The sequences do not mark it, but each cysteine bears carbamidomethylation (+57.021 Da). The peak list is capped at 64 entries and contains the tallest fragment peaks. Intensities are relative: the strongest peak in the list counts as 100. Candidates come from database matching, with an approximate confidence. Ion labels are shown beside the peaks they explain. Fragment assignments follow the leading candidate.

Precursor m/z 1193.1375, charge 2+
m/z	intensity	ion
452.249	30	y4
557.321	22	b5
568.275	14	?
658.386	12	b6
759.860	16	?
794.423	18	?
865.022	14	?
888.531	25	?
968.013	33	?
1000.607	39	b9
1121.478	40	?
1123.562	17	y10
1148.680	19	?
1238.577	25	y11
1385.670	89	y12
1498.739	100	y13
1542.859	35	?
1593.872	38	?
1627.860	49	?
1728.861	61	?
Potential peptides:
1. SLKDLTTKLFDTIDNLDYAAK [0.90]
PTMs: none
Elemental formula: C107H173N25O36
Calculated monoisotopic mass: 2384.2475 Da
Matched intensity: 48%
Bonds covered: 7 of 20
Precursor neutral mass: 2384.260 Da
Residues the ladder does not order: S1-L5, T7-K8, T12-D17, Y18-K21

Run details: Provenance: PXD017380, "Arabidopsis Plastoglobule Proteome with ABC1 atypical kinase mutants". Species sampled: Arabidopsis thaliana. Sample details: strain: Col-0; time: 2.5 weeks growth; medium: soil, 16 hour photoperiod. Proteolysis: trypsin. Spectra from Q Exactive.